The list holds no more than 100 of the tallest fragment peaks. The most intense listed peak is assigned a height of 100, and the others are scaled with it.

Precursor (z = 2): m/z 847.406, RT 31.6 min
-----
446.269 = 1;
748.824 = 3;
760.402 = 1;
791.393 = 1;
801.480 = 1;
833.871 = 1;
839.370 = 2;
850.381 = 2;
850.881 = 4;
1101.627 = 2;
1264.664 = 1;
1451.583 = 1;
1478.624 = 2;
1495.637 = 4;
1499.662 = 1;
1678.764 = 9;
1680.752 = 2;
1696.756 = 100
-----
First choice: WDEYGNQELLTAVR, 0.60; alternatively none of these, 0.40
Fragment annotation:
ion	m/z
y4	446.27
y7	801.48

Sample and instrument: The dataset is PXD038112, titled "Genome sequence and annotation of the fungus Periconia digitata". The origin of the sample is Periconia digitata. The sample: strain: Y3 (CNCM I-4278); material: mycelium. Protein digestion was performed with trypsin. The instrument in this experiment was timsTOF Pro.